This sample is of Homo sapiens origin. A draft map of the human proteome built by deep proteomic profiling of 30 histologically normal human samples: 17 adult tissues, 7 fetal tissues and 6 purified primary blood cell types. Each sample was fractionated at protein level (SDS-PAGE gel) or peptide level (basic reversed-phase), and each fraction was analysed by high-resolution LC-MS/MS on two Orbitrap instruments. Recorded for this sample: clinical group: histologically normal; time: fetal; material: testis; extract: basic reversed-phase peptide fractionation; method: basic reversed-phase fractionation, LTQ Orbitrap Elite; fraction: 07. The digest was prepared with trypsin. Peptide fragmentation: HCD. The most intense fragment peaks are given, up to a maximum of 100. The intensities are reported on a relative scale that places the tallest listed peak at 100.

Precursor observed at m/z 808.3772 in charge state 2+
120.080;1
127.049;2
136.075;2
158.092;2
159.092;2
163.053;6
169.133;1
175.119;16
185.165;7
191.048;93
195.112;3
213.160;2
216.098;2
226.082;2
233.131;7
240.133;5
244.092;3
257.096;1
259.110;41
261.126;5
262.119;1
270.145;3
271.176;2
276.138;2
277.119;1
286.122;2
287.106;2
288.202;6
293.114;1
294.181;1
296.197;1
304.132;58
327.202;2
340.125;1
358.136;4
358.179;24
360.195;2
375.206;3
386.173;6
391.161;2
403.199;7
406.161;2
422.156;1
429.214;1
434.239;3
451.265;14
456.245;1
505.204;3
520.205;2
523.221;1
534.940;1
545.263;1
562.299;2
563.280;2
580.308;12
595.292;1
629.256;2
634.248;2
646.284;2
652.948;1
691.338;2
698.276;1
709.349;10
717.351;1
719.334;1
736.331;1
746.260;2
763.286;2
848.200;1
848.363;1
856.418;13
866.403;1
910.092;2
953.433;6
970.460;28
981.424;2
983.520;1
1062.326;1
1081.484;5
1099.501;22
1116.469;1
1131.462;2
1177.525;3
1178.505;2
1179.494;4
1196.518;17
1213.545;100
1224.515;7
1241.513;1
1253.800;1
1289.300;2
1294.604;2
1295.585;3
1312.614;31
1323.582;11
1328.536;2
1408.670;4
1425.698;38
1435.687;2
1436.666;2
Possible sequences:
- [Carbamyl]-M[Oxidation]LVNENFEEYLR (confidence 99%)
Mods: carbamylation on the N-terminus and oxidation on M1
Formula: C70H106N18O24S
Mass error: +3.1 ppm
Matched intensity: 78%
Protein: Retinol-binding protein 1 (RBP1, P09455)
Location: 11-22
Neutral mass: 1614.740 Da
Residues the ladder does not order: none
Peak annotations:
immonium F: 120.080
immonium Y: 136.075
y1-NH3: 158.092
a1: 163.053
y1: 175.119
internal LV-CO: 185.165
b1: 191.048
internal LV: 213.160
internal NE-CO: 216.098
internal NE-H2O: 226.082
b2-CH4SO: 240.133
internal NE: 244.092
internal NF: 262.119
y2-NH3: 271.176
a2: 276.138
internal FE: 277.119
b2-H2O: 286.122
y2: 288.202
internal EY: 293.114
b2: 304.132
internal LVN: 327.202
internal NEN-H2O: 340.125
internal NEN: 358.136
a3: 375.206
internal ENF: 391.161
b3: 403.199
internal FEE: 406.161
internal EEY: 422.156
y3-NH3: 434.239
y3: 451.265
internal LVNE: 456.245
internal NENF: 505.204
internal ENFE: 520.205
y4-H2O: 562.299
y4-NH3: 563.280
y4: 580.308
b5-NH3: 629.256
b5: 646.284
y5-H2O: 691.338
y5: 709.349
y6: 856.418
y7-NH3: 953.433
y7: 970.460
y8-H2O: 1081.484
y8: 1099.501
y9-NH3: 1196.518
y9: 1213.545
y10-H2O: 1294.604
y10-NH3: 1295.585
y10: 1312.614
b10: 1328.536
y11-NH3: 1408.670
y11: 1425.698